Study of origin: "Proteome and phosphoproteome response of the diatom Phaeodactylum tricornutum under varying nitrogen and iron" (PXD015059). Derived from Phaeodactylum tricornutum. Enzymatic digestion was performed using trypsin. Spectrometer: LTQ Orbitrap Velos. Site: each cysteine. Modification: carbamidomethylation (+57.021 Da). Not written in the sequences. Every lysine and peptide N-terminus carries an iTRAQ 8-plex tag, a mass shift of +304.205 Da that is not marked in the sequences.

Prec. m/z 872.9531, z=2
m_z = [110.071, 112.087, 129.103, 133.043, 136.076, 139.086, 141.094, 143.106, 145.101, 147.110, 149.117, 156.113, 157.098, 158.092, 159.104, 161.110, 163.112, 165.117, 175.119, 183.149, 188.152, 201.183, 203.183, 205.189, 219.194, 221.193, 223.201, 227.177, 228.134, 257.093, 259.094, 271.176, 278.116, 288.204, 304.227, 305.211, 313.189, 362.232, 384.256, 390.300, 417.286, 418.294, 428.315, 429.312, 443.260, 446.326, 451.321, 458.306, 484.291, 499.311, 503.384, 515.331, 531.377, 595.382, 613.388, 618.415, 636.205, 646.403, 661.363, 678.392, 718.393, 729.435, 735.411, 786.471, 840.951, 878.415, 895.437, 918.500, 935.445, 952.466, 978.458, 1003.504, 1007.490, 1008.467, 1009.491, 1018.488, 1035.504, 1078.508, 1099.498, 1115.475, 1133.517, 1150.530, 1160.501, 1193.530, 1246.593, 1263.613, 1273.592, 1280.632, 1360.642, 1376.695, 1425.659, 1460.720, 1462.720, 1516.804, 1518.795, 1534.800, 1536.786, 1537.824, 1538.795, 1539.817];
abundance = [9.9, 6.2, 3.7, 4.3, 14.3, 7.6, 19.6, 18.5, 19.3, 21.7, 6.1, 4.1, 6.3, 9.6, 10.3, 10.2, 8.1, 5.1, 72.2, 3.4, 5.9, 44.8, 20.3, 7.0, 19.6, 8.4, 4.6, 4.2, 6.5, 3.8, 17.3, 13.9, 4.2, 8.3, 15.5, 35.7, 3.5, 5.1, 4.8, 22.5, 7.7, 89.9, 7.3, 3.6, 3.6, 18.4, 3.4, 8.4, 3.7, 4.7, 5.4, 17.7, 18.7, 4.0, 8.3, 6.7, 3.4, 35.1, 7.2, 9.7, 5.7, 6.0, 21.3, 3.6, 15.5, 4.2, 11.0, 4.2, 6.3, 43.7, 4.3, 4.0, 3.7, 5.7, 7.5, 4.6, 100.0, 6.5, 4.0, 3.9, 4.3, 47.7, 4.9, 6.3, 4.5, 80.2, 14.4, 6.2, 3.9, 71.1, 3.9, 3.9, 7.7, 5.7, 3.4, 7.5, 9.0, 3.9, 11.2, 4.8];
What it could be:
1. ILDM[Oxidation]GCGYGGLLR, high
Modified residues: oxidation on M4
Theoretical neutral mass: 1743.8955 Da
Precursor error: -2.2 ppm
Share of listed intensity explained: 54%
Bond coverage: 11 of 12
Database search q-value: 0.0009
Source protein: Methyltransferase domain-containing protein (PTTT1_LOCUS10977, A0A8J9S2A7)
Residues: 72-84
Observed mass: 1743.892 Da
Residues whose order the peaks leave open: G10-L11
Fragment annotation:
Imm-R-17 112.087
Imm-C(cam) 133.043
Imm-Y 136.076
y1-17 158.092
y1 175.119
int(GGL) 228.134
y2-17 271.176
y2 288.204
cleaved tag 305.211
y3-17 384.256
a1 390.300
b1 418.294
y4 458.306
a2 503.384
y5 515.331
b2 531.377
a3 618.415
b3 646.403
y6-17 661.363
y6 678.392
y7-17 718.393
y7 735.411
parent-64^2 840.951
y8-17 878.415
y8 895.437
y9-17 935.445
y9 952.466
y10-64 1035.504
y10 1099.498
y11-64 1150.530
y12-64 1263.613